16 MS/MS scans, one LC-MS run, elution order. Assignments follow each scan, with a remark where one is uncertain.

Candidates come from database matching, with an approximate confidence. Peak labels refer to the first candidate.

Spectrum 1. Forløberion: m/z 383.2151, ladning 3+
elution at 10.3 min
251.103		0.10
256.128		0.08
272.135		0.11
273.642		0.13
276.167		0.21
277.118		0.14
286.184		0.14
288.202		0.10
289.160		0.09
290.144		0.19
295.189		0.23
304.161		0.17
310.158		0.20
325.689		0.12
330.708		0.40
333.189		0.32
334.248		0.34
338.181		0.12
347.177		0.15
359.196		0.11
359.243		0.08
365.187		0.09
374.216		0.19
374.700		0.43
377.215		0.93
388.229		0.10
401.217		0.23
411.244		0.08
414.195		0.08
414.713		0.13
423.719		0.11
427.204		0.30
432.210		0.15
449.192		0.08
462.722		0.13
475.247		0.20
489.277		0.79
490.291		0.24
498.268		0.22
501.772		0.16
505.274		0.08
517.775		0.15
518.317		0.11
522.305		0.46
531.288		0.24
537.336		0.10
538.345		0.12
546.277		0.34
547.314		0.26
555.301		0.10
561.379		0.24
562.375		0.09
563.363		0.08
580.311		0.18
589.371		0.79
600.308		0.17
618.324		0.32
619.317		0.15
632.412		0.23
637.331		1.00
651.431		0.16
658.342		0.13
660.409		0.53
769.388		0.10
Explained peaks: y3+ (377.215); y5+ (547.314); y4+ (490.291); y2+ (276.167); y9++ (517.775); b6+ (658.342)
Proposed sequence: IKEETGLTTR, probable

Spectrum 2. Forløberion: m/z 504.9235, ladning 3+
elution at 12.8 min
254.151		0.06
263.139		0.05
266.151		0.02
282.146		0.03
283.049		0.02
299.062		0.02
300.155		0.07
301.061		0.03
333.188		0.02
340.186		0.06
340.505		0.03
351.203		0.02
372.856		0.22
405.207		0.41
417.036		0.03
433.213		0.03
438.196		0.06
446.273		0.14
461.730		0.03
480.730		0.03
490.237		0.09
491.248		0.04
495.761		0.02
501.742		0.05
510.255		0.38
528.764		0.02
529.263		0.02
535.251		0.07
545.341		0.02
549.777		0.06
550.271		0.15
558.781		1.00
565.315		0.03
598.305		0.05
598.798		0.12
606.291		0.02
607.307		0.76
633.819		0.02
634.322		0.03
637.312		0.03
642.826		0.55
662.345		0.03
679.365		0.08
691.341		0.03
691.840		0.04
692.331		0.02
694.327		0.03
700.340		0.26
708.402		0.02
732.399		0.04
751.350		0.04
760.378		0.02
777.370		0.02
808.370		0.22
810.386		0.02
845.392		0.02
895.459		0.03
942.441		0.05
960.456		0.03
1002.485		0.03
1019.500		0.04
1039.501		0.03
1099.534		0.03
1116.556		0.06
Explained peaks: y9++ (558.781); y10++ (607.307); y11++ (642.826); y10+++ (405.207); y8++ (510.255); y12++ (700.340); y9-NH3++ (550.271); y10-NH3++ (598.798); y5+ (679.365); b3+ (300.155); int(PPPQD) (535.251); y5++ (340.186); y9-H2O++ (549.777); int(PPQD) (438.196); y9+ (1116.556); y10-H2O++ (598.305); y8-NH3++ (501.742); y8+ (1019.500); y12-H2O++ iso1 (691.840); y7++ (461.730); y9-NH3+ (1099.534); y8-NH3+ (1002.485); y4+ (565.315); y12-H2O++ (691.341); b3-H2O+ (282.146); y6-NH3+ (777.370); int(APP) (266.151); y11-H2O++ (633.819)
Proposed sequence: LDAPPPQDNSFRR, secure

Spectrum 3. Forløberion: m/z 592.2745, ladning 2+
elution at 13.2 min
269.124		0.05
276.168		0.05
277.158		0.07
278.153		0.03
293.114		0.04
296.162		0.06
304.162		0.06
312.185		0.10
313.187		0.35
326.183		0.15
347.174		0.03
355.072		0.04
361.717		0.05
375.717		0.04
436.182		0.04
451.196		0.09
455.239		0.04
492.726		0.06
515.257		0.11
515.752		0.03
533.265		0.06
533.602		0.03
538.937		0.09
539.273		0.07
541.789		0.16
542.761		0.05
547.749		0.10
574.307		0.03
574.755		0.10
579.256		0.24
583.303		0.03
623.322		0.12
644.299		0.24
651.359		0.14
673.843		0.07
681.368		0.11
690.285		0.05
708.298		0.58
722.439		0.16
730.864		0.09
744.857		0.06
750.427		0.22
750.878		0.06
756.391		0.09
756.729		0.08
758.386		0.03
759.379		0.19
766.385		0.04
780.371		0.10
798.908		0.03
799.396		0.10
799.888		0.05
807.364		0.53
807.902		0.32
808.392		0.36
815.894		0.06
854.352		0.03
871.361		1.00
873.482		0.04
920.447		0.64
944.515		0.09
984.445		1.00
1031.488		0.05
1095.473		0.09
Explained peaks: y7+ (984.445); y6+ (871.361); y7-CH4SO+ (920.447); y5+ (708.298); y6-CH4SO+ (807.364); b3+ (313.187); y4+ (579.256); y5-CH4SO+ (644.299); y4-CH4SO+ (515.257); y8-H2O++ (547.749); y3+ (451.196); y8-NH3+ (1095.473); b3-NH3+ (296.162); y2+ (304.162); y7++ (492.726); y5-H2O+ (690.285); y6++ (436.182); int(YE) (293.114)
Proposed sequence: AQLYEQM[Oxidation]ER, secure

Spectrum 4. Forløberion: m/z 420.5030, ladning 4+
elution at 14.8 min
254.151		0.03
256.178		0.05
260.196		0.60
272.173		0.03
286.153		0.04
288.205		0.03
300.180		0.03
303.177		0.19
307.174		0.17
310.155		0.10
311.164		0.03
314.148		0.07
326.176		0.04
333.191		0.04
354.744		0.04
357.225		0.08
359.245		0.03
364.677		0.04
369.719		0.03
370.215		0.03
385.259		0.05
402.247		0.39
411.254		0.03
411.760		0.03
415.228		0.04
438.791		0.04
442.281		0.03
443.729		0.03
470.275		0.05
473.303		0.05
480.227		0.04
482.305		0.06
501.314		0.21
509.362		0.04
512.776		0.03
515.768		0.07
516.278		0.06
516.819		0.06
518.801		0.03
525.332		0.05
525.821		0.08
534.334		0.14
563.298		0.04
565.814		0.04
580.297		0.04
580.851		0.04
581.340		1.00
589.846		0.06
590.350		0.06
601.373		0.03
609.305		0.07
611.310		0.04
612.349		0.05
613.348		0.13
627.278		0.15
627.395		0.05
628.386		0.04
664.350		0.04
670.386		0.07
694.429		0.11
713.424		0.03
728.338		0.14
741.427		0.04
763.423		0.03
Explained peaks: b12-NH3++ (581.340); y3+ (402.247); y4+ (501.314); y2+ (303.177); b11++ (525.821); b12++ iso1 (590.350); b12++ (589.846); b10++ (482.305); b11-H2O++ (516.819); y5-NH3+ (612.349); b10-H2O++ (473.303); b9++ (438.791); y2-NH3+ (286.153); b12-H2O++ (580.851); b7++ (354.744); y10-H2O++ (512.776)
Proposed sequence: KLGLKPAPASSQVVQR, probable

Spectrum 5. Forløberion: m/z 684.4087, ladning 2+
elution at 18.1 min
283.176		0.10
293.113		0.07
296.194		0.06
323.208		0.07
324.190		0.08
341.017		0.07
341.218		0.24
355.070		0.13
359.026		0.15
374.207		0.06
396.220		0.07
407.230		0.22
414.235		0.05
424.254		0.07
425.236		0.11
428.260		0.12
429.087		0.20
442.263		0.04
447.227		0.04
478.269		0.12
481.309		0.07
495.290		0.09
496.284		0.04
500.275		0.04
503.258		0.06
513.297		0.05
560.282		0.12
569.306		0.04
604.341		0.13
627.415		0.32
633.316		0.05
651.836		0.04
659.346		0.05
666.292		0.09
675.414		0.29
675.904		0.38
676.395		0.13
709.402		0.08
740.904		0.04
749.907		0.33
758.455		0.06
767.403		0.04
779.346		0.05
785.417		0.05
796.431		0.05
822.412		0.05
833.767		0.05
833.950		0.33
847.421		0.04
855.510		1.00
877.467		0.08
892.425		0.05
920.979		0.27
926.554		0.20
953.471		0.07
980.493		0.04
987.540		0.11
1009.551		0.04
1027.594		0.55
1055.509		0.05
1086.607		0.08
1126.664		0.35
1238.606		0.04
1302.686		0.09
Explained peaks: y8+ (855.510); y10+ (1027.594); precursor-NH3++ (675.904); y11+ (1126.664); y6+ (627.415); precursor-H2O++ (675.414); b3+ (341.218); y9+ (926.554); y8++ (428.260); b4-NH3+ (425.236); int(PGK) (283.176); b5-H2O+ (495.290); b9-H2O+ (877.467); b3-NH3+ (324.190); int(PGKVV) (481.309); b3-H2O+ (323.208); b4-H2O+ (424.254); y7+ (758.455); b5+ (513.297); b5-NH3+ (496.284); b4+ (442.263)
Proposed sequence: QLVTAPMPGKVVK, secure

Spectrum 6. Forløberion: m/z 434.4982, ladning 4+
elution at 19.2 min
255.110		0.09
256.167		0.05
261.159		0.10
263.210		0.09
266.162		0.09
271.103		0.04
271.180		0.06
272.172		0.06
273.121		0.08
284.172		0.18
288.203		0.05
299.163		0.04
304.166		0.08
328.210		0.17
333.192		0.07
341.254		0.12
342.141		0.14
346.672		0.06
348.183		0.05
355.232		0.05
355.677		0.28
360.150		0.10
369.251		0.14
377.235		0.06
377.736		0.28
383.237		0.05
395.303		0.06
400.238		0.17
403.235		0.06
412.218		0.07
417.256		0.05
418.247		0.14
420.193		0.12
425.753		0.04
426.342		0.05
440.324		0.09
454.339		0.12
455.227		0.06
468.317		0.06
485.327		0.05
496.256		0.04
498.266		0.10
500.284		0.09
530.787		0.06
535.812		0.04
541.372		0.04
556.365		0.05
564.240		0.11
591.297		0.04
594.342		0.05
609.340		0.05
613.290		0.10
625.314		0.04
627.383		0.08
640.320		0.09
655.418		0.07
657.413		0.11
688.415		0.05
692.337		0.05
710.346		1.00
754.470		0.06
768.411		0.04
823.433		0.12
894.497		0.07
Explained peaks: y6+ (710.346); y6++ (355.677); y2+ (284.172); b3+ (341.254); y7+ (823.433); b4+ (454.339); int(PDDVH) (564.240); y5+ (613.290); y4+ (498.266); y2-H2O+ (266.162); int(KVIV) (440.324); int(GGSA) (273.121); y7++ (412.218); y6-H2O++ (346.672); y6-H2O+ (692.337); y3+ (383.237); a4+ (426.342)
Proposed sequence: IKVIVSGGSALPDDVHK, secure

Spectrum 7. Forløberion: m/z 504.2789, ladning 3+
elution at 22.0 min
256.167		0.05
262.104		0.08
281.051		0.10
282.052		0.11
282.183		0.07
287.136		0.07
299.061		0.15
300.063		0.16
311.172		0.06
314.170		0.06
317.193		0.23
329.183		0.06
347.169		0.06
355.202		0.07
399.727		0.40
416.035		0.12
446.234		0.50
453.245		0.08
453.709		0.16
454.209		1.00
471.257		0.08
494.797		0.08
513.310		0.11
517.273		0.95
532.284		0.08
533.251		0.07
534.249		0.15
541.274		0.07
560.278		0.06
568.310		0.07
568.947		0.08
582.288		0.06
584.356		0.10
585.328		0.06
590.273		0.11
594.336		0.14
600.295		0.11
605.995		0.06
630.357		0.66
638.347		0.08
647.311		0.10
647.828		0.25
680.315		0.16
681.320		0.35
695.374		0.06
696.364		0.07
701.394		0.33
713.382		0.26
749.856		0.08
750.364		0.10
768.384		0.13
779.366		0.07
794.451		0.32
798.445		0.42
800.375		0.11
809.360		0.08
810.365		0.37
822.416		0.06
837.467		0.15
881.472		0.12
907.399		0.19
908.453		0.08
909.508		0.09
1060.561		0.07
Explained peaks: y5+ (517.273); y6+ (630.357); y4+ (446.234); y8+ (798.445); y8++ (399.727); y7+ (701.394); b7+ (713.382); y3+ (317.193); b9+ (881.472); int(SQA) (287.136); int(PAL) (282.183); int(LAE) (314.170); b3-H2O+ (311.172); b3+ (329.183); b7-H2O+ (695.374); int(ALA) (256.167)
Proposed sequence: LSQALAEPALAEAAR, secure

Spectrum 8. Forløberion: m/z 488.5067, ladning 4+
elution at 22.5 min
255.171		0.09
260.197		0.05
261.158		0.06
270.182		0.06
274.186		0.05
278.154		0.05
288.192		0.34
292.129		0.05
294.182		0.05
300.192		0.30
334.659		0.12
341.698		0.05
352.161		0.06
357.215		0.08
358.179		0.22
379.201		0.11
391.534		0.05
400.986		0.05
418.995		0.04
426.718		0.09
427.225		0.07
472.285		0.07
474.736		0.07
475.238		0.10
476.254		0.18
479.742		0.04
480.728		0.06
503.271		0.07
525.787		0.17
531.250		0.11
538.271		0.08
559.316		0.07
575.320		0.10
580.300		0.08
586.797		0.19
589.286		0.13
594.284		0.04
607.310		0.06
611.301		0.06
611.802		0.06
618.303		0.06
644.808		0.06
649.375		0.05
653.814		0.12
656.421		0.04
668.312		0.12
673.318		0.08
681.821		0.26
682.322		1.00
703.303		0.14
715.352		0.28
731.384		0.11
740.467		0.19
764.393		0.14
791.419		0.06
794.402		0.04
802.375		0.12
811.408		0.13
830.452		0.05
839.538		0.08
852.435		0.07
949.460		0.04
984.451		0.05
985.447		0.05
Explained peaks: y9++ (476.254); y10++ (525.787); b7+ (703.303); b8+ (802.375); y6++ (334.659); y6+ (668.312); y5+ (531.250); y11++ (575.320); y8++ (426.718); y8+ (852.435); b15+++ (503.271); b7++ (352.161)
Proposed sequence: MKEAGADVVVVAIHSGPDR, probable

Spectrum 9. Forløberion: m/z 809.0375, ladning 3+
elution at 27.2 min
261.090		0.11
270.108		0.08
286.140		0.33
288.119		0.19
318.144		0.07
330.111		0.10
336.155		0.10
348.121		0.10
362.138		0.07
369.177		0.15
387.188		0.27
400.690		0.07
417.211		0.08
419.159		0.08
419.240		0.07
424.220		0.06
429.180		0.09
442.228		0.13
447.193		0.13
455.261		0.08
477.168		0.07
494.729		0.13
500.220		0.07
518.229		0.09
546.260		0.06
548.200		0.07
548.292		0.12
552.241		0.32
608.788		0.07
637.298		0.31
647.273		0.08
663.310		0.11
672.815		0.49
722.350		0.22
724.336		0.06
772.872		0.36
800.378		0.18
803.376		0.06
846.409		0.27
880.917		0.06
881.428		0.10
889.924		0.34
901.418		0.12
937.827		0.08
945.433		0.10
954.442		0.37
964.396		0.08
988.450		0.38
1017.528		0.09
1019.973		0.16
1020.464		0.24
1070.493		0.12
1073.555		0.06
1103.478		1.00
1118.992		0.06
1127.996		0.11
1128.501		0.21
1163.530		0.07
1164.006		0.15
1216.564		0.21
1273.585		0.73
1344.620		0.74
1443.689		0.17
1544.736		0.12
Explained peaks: y9+ (1103.478); y12+ (1344.620); y11+ (1273.585); y12++ (672.815); y8+ (988.450); y17++ (954.442); y14++ (772.872); y16++ (889.924); b3+ (286.140); y9++ (552.241); y11++ (637.298); y15++ (846.409); b4+ (387.188); y13++ (722.350); y20++ iso1 (1128.501); y10+ (1216.564); int(ADT) (288.119); y6+ (800.378); y13+ (1443.689); y18++ (1019.973); b4-H2O+ (369.177); y8++ (494.729); y19++ (1070.493); y7+ (901.418); y14+ (1544.736); y4+ (548.292); y20++ (1127.996); int(ME) (261.090); y5+ (663.310); y17-H2O++ (945.433); int(DTM) (348.121); int(SFT) (336.155); int(DTM-H2O) (330.111); b5+ (518.229); b9-H2O+ (964.396); b6+ (647.273); int(ADT-H2O) (270.108); int(ADTM) (419.159); b5-H2O+ (500.220); y6++ (400.690); int(TME) (362.138); int(SFT-H2O) (318.144); y3+ (419.240); int(DTME) (477.168); y21++ (1163.530); y10++ (608.788); y20-H2O++ (1118.992); y16-H2O++ (880.917)
Proposed sequence: VADTMESFTVAGIDSTHDEMLR, secure

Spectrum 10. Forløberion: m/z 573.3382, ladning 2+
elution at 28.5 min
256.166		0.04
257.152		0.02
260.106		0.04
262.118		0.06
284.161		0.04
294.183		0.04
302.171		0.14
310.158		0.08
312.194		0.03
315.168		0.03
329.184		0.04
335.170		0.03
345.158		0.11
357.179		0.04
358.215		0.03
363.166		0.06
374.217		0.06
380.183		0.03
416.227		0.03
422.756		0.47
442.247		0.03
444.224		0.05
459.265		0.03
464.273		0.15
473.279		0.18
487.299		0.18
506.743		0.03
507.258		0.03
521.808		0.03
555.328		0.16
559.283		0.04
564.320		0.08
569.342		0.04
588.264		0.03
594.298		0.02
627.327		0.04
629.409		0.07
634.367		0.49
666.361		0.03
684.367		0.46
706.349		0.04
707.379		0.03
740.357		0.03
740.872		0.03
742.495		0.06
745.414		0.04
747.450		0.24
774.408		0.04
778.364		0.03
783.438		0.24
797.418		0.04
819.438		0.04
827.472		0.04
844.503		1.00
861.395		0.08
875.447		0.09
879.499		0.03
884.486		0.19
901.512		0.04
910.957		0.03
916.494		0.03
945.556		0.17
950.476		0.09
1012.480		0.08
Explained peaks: y7+ (844.503); y5+ (634.367); y7++ (422.756); y6+ (747.450); y4+ (487.299); y8++ (473.279); y8+ (945.556); y8-H2O++ (464.273); b3+ (302.171); y3+ (374.217); y7-NH3+ (827.472); int(LTP-H2O) (294.183); b3-H2O+ (284.161); int(LTP) (312.194); int(PLF) (358.215)
Proposed sequence: SLTPLFLQAR, secure

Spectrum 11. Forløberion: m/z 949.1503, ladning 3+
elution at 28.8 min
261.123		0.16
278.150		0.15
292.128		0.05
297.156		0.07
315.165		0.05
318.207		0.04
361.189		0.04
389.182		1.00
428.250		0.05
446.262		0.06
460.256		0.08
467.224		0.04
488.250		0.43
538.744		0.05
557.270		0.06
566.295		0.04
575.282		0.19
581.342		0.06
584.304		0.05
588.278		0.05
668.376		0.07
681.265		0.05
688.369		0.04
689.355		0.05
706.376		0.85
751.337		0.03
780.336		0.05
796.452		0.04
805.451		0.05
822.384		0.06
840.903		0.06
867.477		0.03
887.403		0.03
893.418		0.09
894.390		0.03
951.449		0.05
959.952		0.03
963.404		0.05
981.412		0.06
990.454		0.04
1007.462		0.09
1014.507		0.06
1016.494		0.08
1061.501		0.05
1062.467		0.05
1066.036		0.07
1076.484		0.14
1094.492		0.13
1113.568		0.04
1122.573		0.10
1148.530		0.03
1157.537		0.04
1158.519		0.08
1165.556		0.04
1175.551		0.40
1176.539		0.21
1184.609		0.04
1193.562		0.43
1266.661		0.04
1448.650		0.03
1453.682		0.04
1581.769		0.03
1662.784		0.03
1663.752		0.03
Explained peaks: y20++ (1122.573); y18++ (1016.494); y19++ (1066.036); y6+ (668.376); b4-H2O+ (297.156); y9+ (1014.507); y5+ (581.342); b7-H2O+ (584.304); b4+ (315.165); y17-NH3++ (951.449); y10+ (1113.568); y11+ (1184.609); b9-H2O+ (796.452); y15+ (1662.784); y17++ (959.952); y16-NH3++ (887.403); y8+ (867.477)
Proposed sequence: AATASTVLVLQQSDFEAVM[Oxidation]AQSPSLHK, probable

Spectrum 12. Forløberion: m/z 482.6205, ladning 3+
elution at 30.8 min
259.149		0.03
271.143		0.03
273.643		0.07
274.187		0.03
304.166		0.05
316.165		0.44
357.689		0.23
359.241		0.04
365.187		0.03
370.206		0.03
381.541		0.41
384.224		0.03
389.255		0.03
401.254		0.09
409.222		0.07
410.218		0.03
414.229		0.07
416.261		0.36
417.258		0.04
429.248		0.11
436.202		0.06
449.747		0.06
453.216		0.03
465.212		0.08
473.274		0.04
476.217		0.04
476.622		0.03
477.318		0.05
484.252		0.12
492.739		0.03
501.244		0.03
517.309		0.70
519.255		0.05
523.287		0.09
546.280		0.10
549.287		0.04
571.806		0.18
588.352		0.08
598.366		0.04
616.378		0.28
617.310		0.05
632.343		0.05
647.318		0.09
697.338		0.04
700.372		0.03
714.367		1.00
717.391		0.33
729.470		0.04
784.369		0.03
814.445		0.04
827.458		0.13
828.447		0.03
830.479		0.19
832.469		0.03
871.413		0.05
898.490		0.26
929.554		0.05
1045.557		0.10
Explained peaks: y5+ (517.309); y4+ (416.261); b6+ (717.391); y6+ (616.378); b7+ (830.479); b5+ (588.352); b8+ (929.554); y3+ (359.241); y7+ (729.470); y6-H2O+ (598.366); int(FAQE) (476.217); b3+ (389.255); precursor-H2O+++ (476.622); b6-NH3+ (700.372)
Proposed sequence: KLFAQELVTGLAR, secure
Likely co-fragmented peptide: FGVPFALPAHSFR [z=3] - b3+ (304.166); y3+ (409.222); y4+ (546.280); y6+ (714.367); y7+ (827.458); y8+ (898.490); y9+ (1045.557)

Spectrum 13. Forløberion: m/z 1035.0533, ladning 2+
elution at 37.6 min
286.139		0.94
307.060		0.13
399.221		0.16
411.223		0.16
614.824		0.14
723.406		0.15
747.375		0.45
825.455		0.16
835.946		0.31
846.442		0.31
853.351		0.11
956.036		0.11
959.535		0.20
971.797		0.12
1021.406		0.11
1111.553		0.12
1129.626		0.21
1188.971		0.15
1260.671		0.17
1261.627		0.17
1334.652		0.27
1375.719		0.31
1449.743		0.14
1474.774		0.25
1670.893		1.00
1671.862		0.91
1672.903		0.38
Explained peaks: y17+ (1670.893); b3+ (286.139); y8+ (747.375); y14+ (1375.719); y17++ (835.946); y9+ (846.442); y15+ (1474.774); y12+ (1129.626); y10+ (959.535); y13+ (1260.671); int(PVVD) (411.223); b4+ (399.221)
Proposed sequence: GEVIPVVDMGLLVGGVSQGSR, probable

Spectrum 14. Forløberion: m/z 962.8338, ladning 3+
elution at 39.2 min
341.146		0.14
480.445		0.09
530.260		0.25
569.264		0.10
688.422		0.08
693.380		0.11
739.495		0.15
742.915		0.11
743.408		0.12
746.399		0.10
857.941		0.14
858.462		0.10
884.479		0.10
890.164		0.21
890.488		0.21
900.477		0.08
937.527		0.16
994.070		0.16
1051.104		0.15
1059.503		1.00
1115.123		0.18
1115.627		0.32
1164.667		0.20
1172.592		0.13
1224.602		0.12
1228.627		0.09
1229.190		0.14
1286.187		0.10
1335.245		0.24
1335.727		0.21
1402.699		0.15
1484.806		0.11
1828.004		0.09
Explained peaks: y10+ (1059.503); y10++ (530.260); y13+ (1402.699); b16++ (857.941); y11+ (1172.592); b14++ (742.915); b14+ (1484.806); b13++ (693.380); b17+ (1828.004)
Proposed sequence: LRPGFDILSDLTGVTELPESGSGQIER, uncertain

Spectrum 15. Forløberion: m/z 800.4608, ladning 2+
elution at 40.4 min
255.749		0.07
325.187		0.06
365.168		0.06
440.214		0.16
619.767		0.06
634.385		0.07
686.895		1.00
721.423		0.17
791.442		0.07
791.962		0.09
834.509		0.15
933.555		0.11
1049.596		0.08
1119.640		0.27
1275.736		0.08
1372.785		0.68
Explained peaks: y14++ (686.895); y14+ (1372.785); y11+ (1119.640); y7+ (721.423); int(PGVAD) (440.214); y8+ (834.509); y13+ (1275.736); y6+ (634.385); b3+ (325.187)
Proposed sequence: QVPGVADVLSLGGFLK, probable

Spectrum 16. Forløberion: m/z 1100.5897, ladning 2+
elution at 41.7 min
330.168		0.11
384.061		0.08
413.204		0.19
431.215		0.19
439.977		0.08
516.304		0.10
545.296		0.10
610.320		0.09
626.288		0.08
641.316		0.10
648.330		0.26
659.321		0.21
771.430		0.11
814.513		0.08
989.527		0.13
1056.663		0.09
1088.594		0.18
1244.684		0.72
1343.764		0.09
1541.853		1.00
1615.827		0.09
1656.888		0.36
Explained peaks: y15+ (1541.853); y12+ (1244.684); y16+ (1656.888); y6+ (648.330); b6+ (659.321); b4+ (431.215); b4-H2O+ (413.204); y10+ (1088.594); y9+ (989.527); b3+ (330.168); y15++ (771.430); b6-H2O+ (641.316); y13+ (1343.764)
Proposed sequence: VETTLDPTVGVVELVASDISR, probable

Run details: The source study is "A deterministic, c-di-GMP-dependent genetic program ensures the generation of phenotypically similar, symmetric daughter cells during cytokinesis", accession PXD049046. Taxon: Myxococcus xanthus. Experimental condition: material: cells; treatment: biotin 100 µM and cephalexin 35 µg/ml; time: 4 h; medium: 1% CTT liquid medium; extract: streptavidin enrichment of biotinylated proteins, on-bead tryptic digest. Protease: trypsin. Measured on Orbitrap Exploris 480 (HCD).